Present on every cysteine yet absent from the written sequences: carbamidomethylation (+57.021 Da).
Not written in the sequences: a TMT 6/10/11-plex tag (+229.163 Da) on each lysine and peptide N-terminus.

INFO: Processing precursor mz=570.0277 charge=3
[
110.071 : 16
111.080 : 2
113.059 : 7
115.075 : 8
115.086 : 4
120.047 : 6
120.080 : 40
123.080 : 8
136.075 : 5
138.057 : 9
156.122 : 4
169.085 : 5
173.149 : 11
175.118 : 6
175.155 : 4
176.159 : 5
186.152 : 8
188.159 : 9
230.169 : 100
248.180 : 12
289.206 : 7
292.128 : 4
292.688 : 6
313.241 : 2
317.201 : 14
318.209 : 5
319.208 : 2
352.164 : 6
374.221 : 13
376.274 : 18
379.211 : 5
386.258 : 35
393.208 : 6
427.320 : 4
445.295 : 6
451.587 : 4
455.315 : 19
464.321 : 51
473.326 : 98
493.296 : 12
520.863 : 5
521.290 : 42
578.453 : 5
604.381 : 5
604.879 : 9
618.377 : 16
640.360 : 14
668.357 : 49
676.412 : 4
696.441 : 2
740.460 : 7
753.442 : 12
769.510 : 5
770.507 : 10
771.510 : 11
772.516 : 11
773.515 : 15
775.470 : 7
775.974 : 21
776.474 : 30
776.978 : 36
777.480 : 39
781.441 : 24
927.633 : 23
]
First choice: SGFFIPKPK 0.99
Formula: C75[13C]12H137N14[15N]3O17
Source protein: Nuclear antigen Sp100 (Sp100, Q8C405)
Protein's organism: Mus musculus
Precursor neutral mass: 1707.061 Da
Order not fixed by the main ion series: P6-K7
Peaks accounted for: tag ion (230.169) | y_2 (473.326) | y_4++ (464.321) | b_4 (668.357) | b_3 (521.290) | imm F (120.080) | b_5 (781.441) | y_4 (927.633) | y_2-H2O (455.315) | y_1 (376.274) | b_7++ (618.377) | a_4 (640.360) | b_1 (317.201) | b_2 (374.221) | a_3 (493.296) | a_5 (753.442) | a_1 (289.206) | internal-GFF (352.164) | y_5++ (520.863) | y_8++ (696.441)

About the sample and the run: Species: Mus musculus. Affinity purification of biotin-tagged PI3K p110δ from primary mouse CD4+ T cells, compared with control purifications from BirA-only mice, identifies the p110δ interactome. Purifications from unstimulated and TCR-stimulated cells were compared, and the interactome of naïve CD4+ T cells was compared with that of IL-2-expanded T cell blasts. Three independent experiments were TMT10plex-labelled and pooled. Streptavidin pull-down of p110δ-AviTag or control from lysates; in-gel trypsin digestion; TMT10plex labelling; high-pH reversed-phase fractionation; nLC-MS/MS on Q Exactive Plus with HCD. Experimental condition: material: CD4+ T cell blasts; extract: streptavidin affinity purification; mixed: p110δ-AviTag vs control pull-down, unstimulated vs TCR-stimulated. For digestion, trypsin was used. Tandem mass spectra were obtained on Q Exactive Plus by means of HCD fragmentation.